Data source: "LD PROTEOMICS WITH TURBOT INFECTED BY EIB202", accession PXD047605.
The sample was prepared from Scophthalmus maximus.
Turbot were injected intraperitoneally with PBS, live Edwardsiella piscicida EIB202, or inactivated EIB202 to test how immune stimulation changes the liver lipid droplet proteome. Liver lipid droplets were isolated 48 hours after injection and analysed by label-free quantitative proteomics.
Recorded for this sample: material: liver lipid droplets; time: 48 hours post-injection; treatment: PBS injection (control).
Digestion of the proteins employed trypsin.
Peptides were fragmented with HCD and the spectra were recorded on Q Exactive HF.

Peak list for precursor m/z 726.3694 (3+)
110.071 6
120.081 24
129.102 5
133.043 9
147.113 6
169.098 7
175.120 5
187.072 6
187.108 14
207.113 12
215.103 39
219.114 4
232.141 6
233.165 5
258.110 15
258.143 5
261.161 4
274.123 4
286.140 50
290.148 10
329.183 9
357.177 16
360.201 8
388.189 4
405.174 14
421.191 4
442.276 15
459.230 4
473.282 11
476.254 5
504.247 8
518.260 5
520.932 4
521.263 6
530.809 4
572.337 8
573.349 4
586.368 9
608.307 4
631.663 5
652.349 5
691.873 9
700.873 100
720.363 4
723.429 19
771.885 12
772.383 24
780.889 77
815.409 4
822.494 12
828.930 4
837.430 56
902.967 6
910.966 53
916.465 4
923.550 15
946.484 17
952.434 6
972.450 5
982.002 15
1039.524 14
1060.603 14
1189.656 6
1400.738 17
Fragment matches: 175.12: y1 | 232.14: y2 | 360.20: y3 | 473.28: y4 | 586.37: y5 | 723.43: y6 | 822.49: y7 | 923.55: y8 | 1060.60: y9 | 530.81: y9(2+) | 1189.66: y10 | 652.35: y11(2+) | 1400.74: y12 | 700.87: y12(2+) | 780.89: y13(2+) | 837.43: y14(2+) | 910.97: y15(2+) | 946.48: y16(2+) | 982.00: y17(2+) | 1039.52: y18(2+) | 215.10: b2 | 286.14: b3 | 357.18: b4 | 504.25: b5 | 691.87: y12-H2O(2+) | 771.89: y13-H2O(2+) | 772.38: y13-NH3(2+) | 187.11: a2 | 258.14: a3 | 329.18: a4 | 476.25: a5 | 720.36: p-H2O(3+) | 187.07: int. DA | 219.11: int. AF | 233.17: int. FL-CO | 258.11: int. DAA | 261.16: int. FL | 274.12: int. LC[Carbamidomethyl] | 290.15: int. AAF | 405.17: int. DAAF | 421.19: int. FLC[Carbamidomethyl] | 110.07: immonium H | 120.08: immonium F | 133.04: immonium C(cam)
Top candidate: VDAAFLC[Carbamidomethyl]PNEHTVHIIQGR
ID confidence: very high, 99%
Competing matches: none
Modified residues: carbamidomethylation on C7 | Molecular formula: C95H149N29O28S | Calculated monoisotopic mass: 2176.0848 Da | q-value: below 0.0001 | Stretches of unproven order: none